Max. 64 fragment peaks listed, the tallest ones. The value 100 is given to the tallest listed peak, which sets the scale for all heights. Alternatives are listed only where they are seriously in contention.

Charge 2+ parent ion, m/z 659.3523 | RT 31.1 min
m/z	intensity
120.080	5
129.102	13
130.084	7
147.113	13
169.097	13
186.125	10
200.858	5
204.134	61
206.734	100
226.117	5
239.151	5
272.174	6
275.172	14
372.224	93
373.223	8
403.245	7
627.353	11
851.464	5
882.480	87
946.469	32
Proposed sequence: VRFPM[Oxidation]LADPAGK
Certainty: high
Modified residues: oxidation on M5
Theoretical neutral mass: 1316.6911 Da
Mass error: -0.8 ppm
Intensity explained: 70%
Bond coverage: 5 of 11
Protein match: Peroxiredoxin (PFDSM3638_03585, A0A5C0XQA1)
Location: 94-105
Species: Pyrococcus furiosus
Explained peaks:
120.080	5	imm. F
129.102	13	y1-H2O
130.084	7	y1-NH3
147.113	13	y1
169.097	13	internal PA
186.125	10	y2-H2O
200.858	5	?
204.134	61	y2
206.734	100	?
226.117	5	internal PAG
239.151	5	b2-NH3
272.174	6	?
275.172	14	y3
372.224	93	y4
373.223	8	?
403.245	7	b3
627.353	11	precursor-CH4SO++
851.464	5	y9-CH4SO
882.480	87	b8-CH4SO
946.469	32	?

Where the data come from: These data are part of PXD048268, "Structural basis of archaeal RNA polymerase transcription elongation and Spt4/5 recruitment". The origin of the sample is Pyrococcus furiosus. Digest: trypsin. The instrument in this experiment was Q Exactive HF.